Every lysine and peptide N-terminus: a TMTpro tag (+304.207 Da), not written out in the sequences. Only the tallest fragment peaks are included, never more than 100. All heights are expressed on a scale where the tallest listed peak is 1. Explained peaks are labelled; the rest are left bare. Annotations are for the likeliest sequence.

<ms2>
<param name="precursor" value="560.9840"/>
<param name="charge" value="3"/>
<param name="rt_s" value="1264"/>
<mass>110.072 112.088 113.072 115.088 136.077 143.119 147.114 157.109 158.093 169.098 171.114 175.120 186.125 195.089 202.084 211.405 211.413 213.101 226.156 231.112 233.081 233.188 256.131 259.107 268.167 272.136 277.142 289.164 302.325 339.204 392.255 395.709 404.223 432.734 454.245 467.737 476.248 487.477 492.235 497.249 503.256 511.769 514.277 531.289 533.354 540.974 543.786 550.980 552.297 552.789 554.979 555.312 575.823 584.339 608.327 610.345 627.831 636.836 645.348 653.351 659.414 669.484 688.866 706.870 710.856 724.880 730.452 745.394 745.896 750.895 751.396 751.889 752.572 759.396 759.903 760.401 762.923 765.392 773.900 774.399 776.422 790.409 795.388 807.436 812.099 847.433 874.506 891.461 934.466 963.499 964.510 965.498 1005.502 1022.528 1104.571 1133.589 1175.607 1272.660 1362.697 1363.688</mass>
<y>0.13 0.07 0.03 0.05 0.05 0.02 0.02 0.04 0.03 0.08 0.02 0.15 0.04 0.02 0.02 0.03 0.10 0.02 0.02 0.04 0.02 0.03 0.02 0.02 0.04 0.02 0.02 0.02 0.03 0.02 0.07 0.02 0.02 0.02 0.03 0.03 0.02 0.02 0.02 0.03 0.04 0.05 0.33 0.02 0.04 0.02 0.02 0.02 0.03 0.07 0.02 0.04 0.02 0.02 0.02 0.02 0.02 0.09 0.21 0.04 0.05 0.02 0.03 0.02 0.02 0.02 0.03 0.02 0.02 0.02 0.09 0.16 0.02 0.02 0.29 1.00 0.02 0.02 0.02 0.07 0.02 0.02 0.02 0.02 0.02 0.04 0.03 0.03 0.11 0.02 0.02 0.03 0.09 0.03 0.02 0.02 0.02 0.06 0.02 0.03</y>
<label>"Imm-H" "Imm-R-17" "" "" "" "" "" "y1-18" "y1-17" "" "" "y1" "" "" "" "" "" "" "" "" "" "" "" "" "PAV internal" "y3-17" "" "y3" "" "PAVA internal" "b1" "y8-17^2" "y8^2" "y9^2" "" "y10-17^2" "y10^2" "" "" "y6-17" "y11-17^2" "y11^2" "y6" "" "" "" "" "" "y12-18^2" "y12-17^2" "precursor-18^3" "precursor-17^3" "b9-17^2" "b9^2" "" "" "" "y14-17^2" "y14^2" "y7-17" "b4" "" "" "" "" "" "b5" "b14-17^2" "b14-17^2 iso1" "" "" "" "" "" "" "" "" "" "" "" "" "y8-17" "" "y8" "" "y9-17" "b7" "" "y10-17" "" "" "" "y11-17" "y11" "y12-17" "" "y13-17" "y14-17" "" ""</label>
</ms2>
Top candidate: SPAVASGHRPGAGGR
Conf.: 0.99
Theoretical neutral mass: 1679.9140 Da; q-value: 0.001; Source protein: Intracellular hyaluronan-binding protein 4 (Habp4, Q9JKS5); Location: 74-88; Taxon: Mus musculus; Neutral mass: 1679.930 Da; Order not shown by the fragments: P2-V4, H8-R9, P10-A12

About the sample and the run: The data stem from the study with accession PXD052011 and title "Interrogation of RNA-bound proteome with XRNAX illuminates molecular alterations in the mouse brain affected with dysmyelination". Species: Mus musculus. Sample conditions: material: whole brain. Enzymatic digestion was performed using trypsin. Spectra were acquired by HCD fragmentation; the instrument was Q Exactive HF-X.